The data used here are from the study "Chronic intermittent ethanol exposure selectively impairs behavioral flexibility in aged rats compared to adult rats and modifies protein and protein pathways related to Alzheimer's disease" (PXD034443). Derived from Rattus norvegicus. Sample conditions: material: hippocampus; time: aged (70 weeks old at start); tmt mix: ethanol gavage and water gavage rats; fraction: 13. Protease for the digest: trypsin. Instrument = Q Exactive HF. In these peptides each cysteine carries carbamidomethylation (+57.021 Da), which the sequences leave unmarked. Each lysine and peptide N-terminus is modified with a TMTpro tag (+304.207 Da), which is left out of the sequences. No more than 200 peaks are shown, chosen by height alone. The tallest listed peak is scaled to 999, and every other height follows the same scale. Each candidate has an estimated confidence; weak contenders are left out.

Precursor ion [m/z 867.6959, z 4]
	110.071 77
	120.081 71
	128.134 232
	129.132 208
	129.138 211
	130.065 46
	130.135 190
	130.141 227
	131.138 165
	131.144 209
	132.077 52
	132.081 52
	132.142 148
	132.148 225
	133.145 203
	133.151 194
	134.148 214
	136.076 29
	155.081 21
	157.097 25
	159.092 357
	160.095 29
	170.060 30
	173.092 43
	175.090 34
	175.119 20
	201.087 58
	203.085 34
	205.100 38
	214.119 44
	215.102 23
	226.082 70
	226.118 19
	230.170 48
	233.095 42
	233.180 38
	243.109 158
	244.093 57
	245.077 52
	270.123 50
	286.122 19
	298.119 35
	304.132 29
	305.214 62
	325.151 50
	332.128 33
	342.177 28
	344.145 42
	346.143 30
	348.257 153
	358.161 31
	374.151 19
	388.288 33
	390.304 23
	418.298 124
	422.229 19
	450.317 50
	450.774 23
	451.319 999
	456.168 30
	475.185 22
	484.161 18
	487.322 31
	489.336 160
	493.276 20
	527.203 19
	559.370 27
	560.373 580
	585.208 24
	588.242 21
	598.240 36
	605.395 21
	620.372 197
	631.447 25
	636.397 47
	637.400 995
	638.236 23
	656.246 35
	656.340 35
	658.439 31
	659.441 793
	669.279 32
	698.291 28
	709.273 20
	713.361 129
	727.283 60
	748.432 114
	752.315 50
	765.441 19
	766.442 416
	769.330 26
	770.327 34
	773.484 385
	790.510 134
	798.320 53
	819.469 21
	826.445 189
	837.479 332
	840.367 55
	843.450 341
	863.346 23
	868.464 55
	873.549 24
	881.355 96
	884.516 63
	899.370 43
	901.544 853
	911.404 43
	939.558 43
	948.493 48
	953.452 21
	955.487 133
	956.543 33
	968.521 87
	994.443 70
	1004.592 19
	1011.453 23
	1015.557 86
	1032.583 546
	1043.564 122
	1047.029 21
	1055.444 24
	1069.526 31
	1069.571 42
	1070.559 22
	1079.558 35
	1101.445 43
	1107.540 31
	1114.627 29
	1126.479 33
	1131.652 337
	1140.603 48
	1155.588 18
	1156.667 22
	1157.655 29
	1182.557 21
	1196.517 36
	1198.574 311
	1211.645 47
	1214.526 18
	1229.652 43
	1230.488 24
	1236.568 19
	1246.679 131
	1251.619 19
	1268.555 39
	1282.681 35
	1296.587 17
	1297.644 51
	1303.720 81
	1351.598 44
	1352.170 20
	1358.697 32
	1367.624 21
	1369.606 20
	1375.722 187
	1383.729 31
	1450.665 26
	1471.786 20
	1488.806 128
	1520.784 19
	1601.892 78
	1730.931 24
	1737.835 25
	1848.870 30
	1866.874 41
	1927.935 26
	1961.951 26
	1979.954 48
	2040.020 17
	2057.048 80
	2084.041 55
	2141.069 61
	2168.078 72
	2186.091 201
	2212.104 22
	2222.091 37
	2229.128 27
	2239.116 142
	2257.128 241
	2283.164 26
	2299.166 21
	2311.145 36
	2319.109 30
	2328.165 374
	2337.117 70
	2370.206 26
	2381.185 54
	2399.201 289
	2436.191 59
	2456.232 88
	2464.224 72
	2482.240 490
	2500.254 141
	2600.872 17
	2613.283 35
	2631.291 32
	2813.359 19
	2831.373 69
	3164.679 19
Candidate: LAAVNQMVDELIECGHTAAATMAEWK [secure]
PTMs: only the fixed ones | Elemental formula: C138[13C]14H245N35[15N]4O46S3 | Monoisotopic mass: 3466.7544 Da | Error: +0.0 ppm | Share of listed intensity explained: 75% | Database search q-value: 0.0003 | Order not shown by the fragments: C14-G15
Fragment matches: {"110.071": "immonium H", "128.134": "reporter ion", "129.132": "reporter ion", "129.138": "reporter ion", "130.135": "reporter ion", "130.141": "reporter ion", "131.138": "reporter ion", "131.144": "reporter ion", "132.142": "reporter ion", "132.148": "reporter ion", "133.145": "reporter ion", "133.151": "reporter ion", "134.148": "reporter ion", "155.081": "TA-H2O internal", "159.092": "immonium W", "160.095": "immonium W iso1", "173.092": "TA internal", "175.090": "MA-CO internal", "201.087": "AE internal", "203.085": "MA internal", "205.100": "TM-CO internal", "214.119": "VN internal", "215.102": "VD internal", "233.095": "TM internal", "243.109": "NQ internal", "245.077": "DE internal", "286.122": "ATM-H2O internal", "304.132": "ATM internal", "305.214": "whole tag", "332.128": "MAE internal", "342.177": "VNQ internal", "344.145": "VDE internal", "346.143": "MVD internal", "358.161": "DEL internal", "374.151": "NQM internal", "390.304": "a1", "418.298": "b1", "451.319": "y1", "456.168": "CGHT internal", "475.185": "MVDE internal", "484.161": "ECGH internal", "489.336": "b2", "560.373": "b3", "620.372": "y2-NH3", "631.447": "a4", "637.400": "y2", "659.441": "b4", "748.432": "y3-H2O", "766.442": "y3", "773.484": "b5", "819.469": "y4-H2O", "837.479": "y4", "873.549": "a6", "884.516": "b6-NH3", "901.544": "b6", "968.521": "y5", "1004.592": "a7", "1015.557": "b7-NH3", "1032.583": "b7", "1047.029": "y16++", "1069.571": "y6", "1114.627": "b8-NH3", "1131.652": "b8", "1140.603": "y7", "1155.588": "b19-H2O++", "1211.645": "y8", "1229.652": "b9-NH3", "1246.679": "b9", "1282.681": "y9", "1358.697": "b10-NH3", "1375.722": "b10", "1383.729": "y10", "1471.786": "b11-NH3", "1488.806": "b11", "1520.784": "y11", "1601.892": "b12", "1730.931": "b13", "1737.835": "y13", "1848.870": "y14-H2O", "1866.874": "y14", "1961.951": "y15-H2O", "1979.954": "y15", "2168.078": "b17-H2O", "2186.091": "b17", "2222.091": "y17", "2229.128": "a18", "2239.116": "b18-H2O", "2257.128": "b18", "2311.145": "b19-NH3", "2319.109": "y18-H2O", "2328.165": "b19", "2337.117": "y18", "2381.185": "b20-H2O", "2399.201": "b20", "2436.191": "y19", "2482.240": "b21-H2O", "2500.254": "b21", "2613.283": "b22-H2O", "2631.291": "b22", "2813.359": "b24-H2O", "2831.373": "b24"}
Apparently also in the isolation window: GMYGIENEVFLSLPCILNAR (3+), giving y1 175.119, b2 493.276, b3 656.340, b4 713.361, b5 826.445, y7 843.450, b6 955.487, y9 1043.564, b7 1069.526, b8 1198.574, b9 1297.644, y11 1303.720